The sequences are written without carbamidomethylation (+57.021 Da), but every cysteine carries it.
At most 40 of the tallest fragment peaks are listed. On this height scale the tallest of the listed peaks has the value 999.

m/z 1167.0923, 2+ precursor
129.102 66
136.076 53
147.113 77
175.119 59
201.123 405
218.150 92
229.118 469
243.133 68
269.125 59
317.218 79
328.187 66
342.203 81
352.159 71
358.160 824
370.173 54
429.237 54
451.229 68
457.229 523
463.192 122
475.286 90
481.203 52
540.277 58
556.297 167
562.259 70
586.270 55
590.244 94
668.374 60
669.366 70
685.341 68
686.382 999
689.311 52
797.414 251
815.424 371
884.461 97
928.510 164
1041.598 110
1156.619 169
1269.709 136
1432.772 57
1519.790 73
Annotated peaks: y(1) = 147.113, y(2) = 218.150, y(3) = 317.218, y(5) = 475.286, y(7) = 686.382, y(8) = 815.424, y(9) = 928.510, y(10) = 1041.598, y(11) = 1156.619, y(12) = 1269.709, y(13) = 1432.772, y(14) = 1519.790, b(2) = 229.118, b(3) = 358.160, b(4) = 457.229, b(5) = 556.297, b(6) = 685.341, y(1)-H2O = 129.102, y(7)-H2O = 668.374, y(8)-H2O = 797.414, a(2) = 201.123, a(4) = 429.237, int IE = 243.133, int PNG = 269.125, int EVV = 328.187, int IEV = 342.203, int PNGT = 370.173, int PNGTVA = 540.277, imm Y = 136.076
Assignment: DIEVVEESYLDLIEPNGTVAK
Confidence: 99%
Monoisotopic mass: 2332.1686 Da
Error: +0.6 ppm
Share of listed intensity explained: 88%
Cleavages seen: 17 of 20
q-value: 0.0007

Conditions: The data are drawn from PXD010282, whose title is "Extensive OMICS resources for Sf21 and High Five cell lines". The study's record names Spodoptera frugiperda and Trichoplusia ni. Experimental condition: strain: Sf21; material: cells; extract: tryptic peptides, high pH reversed-phase prefractionated; method: MaxQuant Andromeda peak list, HCD FTMS. Cleavage enzyme: trypsin. Where isotope peaks gave a fragment's charge, it was converted to its singly charged m/z.